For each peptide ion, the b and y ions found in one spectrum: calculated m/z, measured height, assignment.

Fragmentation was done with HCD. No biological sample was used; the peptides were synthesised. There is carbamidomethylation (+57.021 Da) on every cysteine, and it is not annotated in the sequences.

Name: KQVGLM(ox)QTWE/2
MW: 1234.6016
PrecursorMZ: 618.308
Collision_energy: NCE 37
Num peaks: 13
148.060 72 y1
257.161 32 b2
334.140 82 y2
337.189 28 b6²⁺
356.229 77 b3
413.251 14 b4
435.187 3 y3
451.742 11 b8²⁺
526.335 100 b5
673.370 60 b6
801.429 35 b7
902.476 32 b8
1088.556 3 b9

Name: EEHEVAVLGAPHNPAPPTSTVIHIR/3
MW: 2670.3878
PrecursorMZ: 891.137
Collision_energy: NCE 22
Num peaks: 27
175.119 6 y1
396.151 19 b3
525.194 25 b4
560.827 82 y10²⁺
624.262 37 b5
635.315 13 b12²⁺
644.872 10 y12²⁺
692.336 62 b13²⁺
695.299 19 b6
776.381 100 b15²⁺
794.368 26 b7
818.950 39 y15²⁺
824.908 10 b16²⁺
854.468 14 y16²⁺
882.979 76 y17²⁺
907.452 22 b8
939.521 39 y18²⁺
964.473 9 b9
989.055 19 y19²⁺
1023.595 13 y9
1024.574 41 y20²⁺
1035.510 21 b10
1074.108 22 y21²⁺
1120.647 67 y10
1138.629 12 y22²⁺
1288.737 40 y12
1551.755 8 b15

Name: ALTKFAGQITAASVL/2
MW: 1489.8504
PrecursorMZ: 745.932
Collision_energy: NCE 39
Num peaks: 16
132.102 12 y1
185.128 47 b2
231.170 19 y2
286.176 15 b3
409.232 17 b8²⁺
414.271 7 b4
516.298 25 b10²⁺
551.816 4 b11²⁺
561.340 21 b5
632.377 25 b6
689.398 12 b7
817.457 100 b8
930.525 22 y10
930.541 22 b9
1031.588 5 b10
1102.625 3 b11

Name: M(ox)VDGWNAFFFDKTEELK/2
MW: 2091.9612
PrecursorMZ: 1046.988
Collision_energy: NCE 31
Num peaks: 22
147.113 42 y1
247.111 57 b2
260.197 68 y2
362.138 38 b3
389.239 28 y3
419.159 29 b4
518.282 32 y4
605.239 32 b5
619.330 44 y5
719.282 20 b6
744.872 11 y12²⁺
747.425 75 y6
790.319 31 b7
862.452 37 y7
866.422 53 y14²⁺
923.936 35 y15²⁺
937.387 7 b8
1009.520 68 y8
1156.589 100 y9
1303.657 83 y10
1374.694 48 y11
1488.737 55 y12

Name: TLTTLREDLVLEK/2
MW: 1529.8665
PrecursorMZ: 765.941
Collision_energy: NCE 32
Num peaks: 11
147.113 80 y1
215.139 28 b2
276.155 30 y2
389.239 35 y3
658.875 41 y11²⁺
930.489 39 b8
1043.573 58 b9
1114.647 10 y9
1142.642 100 b10
1255.726 49 b11
1384.768 33 b12

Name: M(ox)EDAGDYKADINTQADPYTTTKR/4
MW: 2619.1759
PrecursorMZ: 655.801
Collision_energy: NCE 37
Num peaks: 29
175.119 16 y1
277.085 15 b2
303.214 4 y2
303.682 3 y5²⁺
385.214 2 y6²⁺
392.112 14 b3
404.262 7 y3
433.740 37 y7²⁺
463.149 4 b4
491.254 3 y8²⁺
505.309 17 y4
520.171 1 b5
526.772 2 y9²⁺
556.714 7 b10²⁺
606.357 51 y5
613.256 3 b11²⁺
635.198 5 b6
670.277 3 b12²⁺
698.347 1 y12²⁺
769.420 31 y6
798.261 4 b7
847.921 2 y15²⁺
866.473 100 y7
981.500 14 y8
1052.537 16 y9
1112.420 4 b10
1180.596 3 y10
1225.504 3 b11
1281.643 2 y11

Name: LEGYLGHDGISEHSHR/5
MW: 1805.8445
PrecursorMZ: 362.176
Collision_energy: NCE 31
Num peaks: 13
175.119 100 y1
243.134 72 b2
268.638 65 y4²⁺
300.155 69 b3
312.178 42 y2
376.675 58 y6²⁺
392.183 28 y10³⁺
399.210 97 y3
411.190 62 y11³⁺
448.885 19 y12³⁺
519.242 44 y9²⁺
536.269 56 y4
752.343 29 y6

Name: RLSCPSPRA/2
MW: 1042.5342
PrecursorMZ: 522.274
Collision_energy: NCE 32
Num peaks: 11
270.192 5 b2
343.209 6 y3
351.174 7 b6²⁺
477.751 58 b8²⁺
517.255 37 b4
527.294 28 y5
614.308 6 b5
687.324 8 y6
701.340 100 b6
774.356 36 y7
887.440 36 y8

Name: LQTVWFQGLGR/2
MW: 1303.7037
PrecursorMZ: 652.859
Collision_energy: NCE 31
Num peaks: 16
175.119 5 y1
232.140 6 y2
242.150 46 b2
343.198 19 b3
345.224 2 y3
402.246 13 y4
432.230 4 y7²⁺
442.266 2 b4
530.305 16 y5
628.345 2 b5
677.373 40 y6
775.414 1 b6
863.452 100 y7
962.521 40 y8
1063.568 99 y9
1191.627 1 y10

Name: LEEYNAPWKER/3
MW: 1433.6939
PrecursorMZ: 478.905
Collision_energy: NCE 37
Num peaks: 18
175.119 20 y1
243.134 13 b2
304.162 10 y2
309.672 1 y4²⁺
358.198 21 y5²⁺
372.177 1 b3
393.716 7 y6²⁺
432.257 14 y3
450.738 3 y7²⁺
532.270 6 y8²⁺
596.791 2 y9²⁺
618.336 20 y4
661.312 1 y10²⁺
715.389 100 y5
786.426 27 y6
900.469 29 y7
1063.532 9 y8
1192.575 1 y9

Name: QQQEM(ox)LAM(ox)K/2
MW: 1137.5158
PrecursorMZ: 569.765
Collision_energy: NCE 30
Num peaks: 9
147.113 100 y1
257.124 35 b2
294.148 59 y2
365.185 69 y3
441.707 8 y7²⁺
478.269 49 y4
625.305 39 y5
754.347 43 y6
882.406 50 y7

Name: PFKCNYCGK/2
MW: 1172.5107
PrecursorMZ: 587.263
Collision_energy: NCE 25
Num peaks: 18
147.113 10 y1
204.134 20 y2
245.128 52 b2
364.165 16 y3
373.223 20 b3
465.202 61 y7²⁺
514.210 4 b8²⁺
527.228 9 y4
533.254 7 b4
538.736 83 y8²⁺
641.271 16 y5
647.297 3 b5
801.302 85 y6
810.360 8 b6
929.397 100 y7
970.391 14 b7
1027.412 8 b8
1076.465 29 y8

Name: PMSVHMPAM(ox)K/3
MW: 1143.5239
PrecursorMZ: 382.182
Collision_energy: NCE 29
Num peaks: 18
147.113 35 y1
229.101 22 b2
231.623 12 y4²⁺
276.634 72 b5²⁺
294.148 33 y2
316.133 48 b3
342.154 4 b6²⁺
365.185 20 y3
365.672 32 y6²⁺
415.201 35 b4
415.207 35 y7²⁺
426.199 12 b8²⁺
458.723 4 y8²⁺
462.238 100 y4
552.260 49 b5
593.279 22 y5
683.300 5 b6
730.337 8 y6

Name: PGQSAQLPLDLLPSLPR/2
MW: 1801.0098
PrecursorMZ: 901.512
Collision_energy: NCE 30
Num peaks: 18
155.081 9 b2
175.119 11 y1
272.172 15 y2
283.140 36 b3
370.172 10 b4
441.209 11 b5
569.268 22 b6
569.341 50 y5
682.352 43 b7
795.509 15 y7
892.489 9 b9
910.536 5 y8
1007.516 5 b10
1120.672 100 y10
1233.757 25 y11
1361.815 10 y12
1432.852 5 y13
1519.884 7 y14